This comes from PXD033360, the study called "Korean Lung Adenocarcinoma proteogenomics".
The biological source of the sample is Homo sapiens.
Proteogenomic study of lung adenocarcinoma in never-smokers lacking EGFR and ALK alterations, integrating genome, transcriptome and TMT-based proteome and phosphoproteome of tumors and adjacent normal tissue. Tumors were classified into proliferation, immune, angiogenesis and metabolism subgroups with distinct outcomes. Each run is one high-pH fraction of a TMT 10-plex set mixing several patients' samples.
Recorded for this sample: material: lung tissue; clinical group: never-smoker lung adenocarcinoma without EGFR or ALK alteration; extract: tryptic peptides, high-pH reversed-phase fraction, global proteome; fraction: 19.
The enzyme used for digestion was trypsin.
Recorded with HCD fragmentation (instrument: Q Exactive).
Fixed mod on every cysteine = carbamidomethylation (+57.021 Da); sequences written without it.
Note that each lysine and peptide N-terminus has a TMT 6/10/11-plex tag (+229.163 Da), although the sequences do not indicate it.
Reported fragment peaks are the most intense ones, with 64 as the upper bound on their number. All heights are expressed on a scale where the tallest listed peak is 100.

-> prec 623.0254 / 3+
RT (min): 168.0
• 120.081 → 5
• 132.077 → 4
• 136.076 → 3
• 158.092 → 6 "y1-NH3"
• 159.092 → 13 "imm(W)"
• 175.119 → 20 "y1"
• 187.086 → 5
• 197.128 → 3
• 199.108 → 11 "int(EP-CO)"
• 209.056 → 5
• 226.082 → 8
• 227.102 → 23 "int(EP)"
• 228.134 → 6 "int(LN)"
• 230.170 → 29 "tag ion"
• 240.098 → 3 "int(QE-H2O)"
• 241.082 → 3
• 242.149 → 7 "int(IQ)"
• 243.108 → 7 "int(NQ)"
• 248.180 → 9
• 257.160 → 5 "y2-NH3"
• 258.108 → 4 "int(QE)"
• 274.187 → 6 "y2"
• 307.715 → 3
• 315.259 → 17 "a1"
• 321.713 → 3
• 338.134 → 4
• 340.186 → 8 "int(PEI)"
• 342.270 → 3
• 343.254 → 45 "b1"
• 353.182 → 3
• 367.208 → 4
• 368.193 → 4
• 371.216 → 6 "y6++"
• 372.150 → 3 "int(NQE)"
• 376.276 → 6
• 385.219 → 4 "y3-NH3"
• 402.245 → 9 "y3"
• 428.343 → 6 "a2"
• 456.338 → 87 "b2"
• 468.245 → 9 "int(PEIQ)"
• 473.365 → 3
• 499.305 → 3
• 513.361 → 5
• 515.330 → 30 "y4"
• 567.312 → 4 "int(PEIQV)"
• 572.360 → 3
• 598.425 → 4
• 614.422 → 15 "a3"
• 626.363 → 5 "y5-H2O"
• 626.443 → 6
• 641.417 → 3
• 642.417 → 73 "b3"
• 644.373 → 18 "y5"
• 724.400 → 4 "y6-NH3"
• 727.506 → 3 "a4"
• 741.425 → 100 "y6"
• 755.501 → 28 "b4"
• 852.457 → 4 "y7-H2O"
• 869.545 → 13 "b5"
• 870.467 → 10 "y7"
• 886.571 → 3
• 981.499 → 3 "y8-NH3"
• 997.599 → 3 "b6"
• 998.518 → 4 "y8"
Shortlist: {"ILWLNQEPEIQVR": "secure"}
PTMs: only the fixed ones
Elemental formula: C83[13C]4H140N21[15N]O23
Calculated monoisotopic mass: 1866.0566 Da
Mass error: -1.2 ppm
Matched intensity: 87%
Backbone bonds with an ion: 12 of 12
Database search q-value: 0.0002
Measured neutral mass: 1866.054 Da
Order not fixed by the main ion series: none